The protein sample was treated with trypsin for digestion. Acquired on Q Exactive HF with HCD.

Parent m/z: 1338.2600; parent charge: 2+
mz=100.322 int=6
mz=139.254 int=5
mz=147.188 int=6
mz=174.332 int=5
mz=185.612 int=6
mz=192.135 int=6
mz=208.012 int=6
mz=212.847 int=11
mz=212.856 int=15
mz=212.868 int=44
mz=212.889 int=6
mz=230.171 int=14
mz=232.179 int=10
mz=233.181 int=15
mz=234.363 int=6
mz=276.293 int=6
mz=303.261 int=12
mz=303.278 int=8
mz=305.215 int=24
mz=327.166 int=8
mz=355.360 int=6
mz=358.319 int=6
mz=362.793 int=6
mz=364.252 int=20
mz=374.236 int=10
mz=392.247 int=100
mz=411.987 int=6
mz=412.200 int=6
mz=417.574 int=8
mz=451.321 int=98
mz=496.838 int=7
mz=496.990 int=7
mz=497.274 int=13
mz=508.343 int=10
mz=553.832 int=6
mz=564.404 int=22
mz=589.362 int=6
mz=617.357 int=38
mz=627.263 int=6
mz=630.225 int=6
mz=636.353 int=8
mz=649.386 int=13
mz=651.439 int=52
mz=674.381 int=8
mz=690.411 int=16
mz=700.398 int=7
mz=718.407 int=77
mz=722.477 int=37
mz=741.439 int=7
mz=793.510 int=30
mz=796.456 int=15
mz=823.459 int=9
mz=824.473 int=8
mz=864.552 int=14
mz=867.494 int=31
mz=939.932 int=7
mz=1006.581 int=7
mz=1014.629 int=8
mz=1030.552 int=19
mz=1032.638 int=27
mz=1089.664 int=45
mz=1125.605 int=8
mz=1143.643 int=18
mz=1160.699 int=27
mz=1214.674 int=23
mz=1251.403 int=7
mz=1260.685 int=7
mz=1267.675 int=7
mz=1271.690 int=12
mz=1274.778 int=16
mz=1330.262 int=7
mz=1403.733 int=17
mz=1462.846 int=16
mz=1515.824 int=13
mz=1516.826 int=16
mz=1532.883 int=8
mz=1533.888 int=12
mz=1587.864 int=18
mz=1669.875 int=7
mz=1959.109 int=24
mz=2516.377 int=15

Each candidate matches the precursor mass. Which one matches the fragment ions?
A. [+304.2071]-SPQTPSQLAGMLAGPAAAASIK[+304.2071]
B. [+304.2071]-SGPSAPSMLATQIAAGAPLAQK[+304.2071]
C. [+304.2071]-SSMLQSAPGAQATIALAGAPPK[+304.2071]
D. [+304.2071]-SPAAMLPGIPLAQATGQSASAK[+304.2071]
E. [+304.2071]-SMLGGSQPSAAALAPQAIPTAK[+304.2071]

A, which is [+304.2071]-SPQTPSQLAGMLAGPAAAASIK[+304.2071]. In terms of matched b and y ions, the counts are 18 for A, 2 for B, 2 for C, 2 for D and 3 for E.

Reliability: 99%
Matched peaks: {"451.321": "y1", "564.404": "y2", "651.439": "y3", "722.477": "y4", "793.510": "y5", "864.552": "y6", "1032.638": "y8", "1089.664": "y9", "1160.699": "y10", "1532.883": "y14", "392.247": "b1", "617.357": "b3", "718.407": "b4", "1030.552": "b7", "1143.643": "b8", "1214.674": "b9", "1271.690": "b10", "1515.824": "b12", "1014.629": "y8-H2O", "700.398": "b4-H2O", "364.252": "a1", "589.362": "a3", "690.411": "a4", "327.166": "int PQT", "497.274": "int PSQLA", "305.215": "cleaved tag", "1516.826": "b12 13C", "1533.888": "y14 13C"}